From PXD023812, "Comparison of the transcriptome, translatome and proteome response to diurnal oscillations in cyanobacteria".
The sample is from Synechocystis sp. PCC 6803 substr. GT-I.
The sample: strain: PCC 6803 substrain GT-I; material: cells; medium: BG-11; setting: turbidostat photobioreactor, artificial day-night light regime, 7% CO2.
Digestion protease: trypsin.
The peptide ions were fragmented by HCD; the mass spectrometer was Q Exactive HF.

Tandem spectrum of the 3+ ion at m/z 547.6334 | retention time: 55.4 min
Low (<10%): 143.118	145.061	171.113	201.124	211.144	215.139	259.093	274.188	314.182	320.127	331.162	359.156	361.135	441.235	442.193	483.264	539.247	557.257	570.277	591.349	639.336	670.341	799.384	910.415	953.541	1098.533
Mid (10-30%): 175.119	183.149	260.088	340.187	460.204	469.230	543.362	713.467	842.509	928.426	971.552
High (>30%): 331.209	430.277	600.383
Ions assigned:
ion	m/z
int(IG-CO)	143.118
b2	145.061
int(IG)	171.113
y1	175.119
int(PI-CO)	183.149
int(VT)	201.124
int(PI)	211.144
int(EE)	259.093
b3	260.088
y2	274.188
y3-NH3	314.182
a4	331.162
y3	331.209
int(PIE)	340.187
b4	359.156
y4	430.277
int(TPIE)	441.235
b5-H2O	442.193
b5	460.204
int(PIEE)	469.230
b6-H2O	539.247
y5	543.362
b6	557.257
y11(2+)	591.349
y6	600.383
int(PIEEIG)	639.336
b7	670.341
y7	713.467
b8	799.384
y8	842.509
b9-H2O	910.415
b9	928.426
y9-H2O	953.541
y9	971.552
b11	1098.533
Peptide: SGDVTPIEEIGLVGVR
How sure: 0.99
Modified residues: none | Elemental formula: C71H121N19O25 | Mass error: +0.2 ppm | Explained intensity: 95% | From protein: Allophycocyanin alpha chain (apcA, Q01951) | Protein positions: 98-113 | Precursor neutral mass: 1639.878 Da | Termini: one end was not made by the enzyme | Order taken from the database: S1-G2